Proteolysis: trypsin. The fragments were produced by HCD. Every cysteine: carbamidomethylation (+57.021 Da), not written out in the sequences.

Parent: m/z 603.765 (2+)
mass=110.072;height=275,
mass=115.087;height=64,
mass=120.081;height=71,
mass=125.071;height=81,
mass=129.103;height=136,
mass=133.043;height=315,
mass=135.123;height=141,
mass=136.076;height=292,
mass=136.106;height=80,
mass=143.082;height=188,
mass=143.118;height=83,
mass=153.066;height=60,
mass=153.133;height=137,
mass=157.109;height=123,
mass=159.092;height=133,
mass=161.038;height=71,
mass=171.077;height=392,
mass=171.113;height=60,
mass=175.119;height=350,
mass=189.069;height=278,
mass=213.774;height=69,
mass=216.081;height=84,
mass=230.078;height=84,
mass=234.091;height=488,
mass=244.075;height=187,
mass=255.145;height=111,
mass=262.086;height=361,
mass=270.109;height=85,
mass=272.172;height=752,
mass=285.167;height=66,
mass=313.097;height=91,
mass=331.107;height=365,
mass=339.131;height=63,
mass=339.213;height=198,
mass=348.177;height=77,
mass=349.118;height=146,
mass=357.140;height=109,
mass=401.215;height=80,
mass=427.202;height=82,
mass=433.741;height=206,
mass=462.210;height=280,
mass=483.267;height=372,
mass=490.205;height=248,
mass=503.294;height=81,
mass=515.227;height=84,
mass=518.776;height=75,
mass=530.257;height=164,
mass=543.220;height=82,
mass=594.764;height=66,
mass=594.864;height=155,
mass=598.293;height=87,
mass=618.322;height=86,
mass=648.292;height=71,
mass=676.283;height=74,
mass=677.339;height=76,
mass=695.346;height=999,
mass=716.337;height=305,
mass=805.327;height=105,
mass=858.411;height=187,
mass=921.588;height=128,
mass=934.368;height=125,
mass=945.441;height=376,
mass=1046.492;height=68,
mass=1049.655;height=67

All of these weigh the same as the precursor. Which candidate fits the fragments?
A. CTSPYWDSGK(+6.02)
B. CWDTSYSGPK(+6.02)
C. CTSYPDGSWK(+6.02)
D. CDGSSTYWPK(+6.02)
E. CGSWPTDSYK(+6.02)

C.

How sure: very high, 99%
Peak assignments: y1 = 153.133; y2 = 339.213; y4 = 483.267; y5 = 598.293; y6 = 695.346; y6(2+) = 348.177; y7 = 858.411; y8 = 945.441; y9 = 1046.492; b2 = 262.086; b3 = 349.118; y1-18 = 135.123; y1-17 = 136.106; y6-18 = 677.339; b2-18 = 244.075; b3-18 = 331.107; a1 = 133.043; a2 = 234.091; precursor-18(2+) = 594.764; int(PDG) = 270.109; int(PDGS) = 357.140; int(PDGSW) = 543.220; Imm-Y = 136.076; Imm-W = 159.092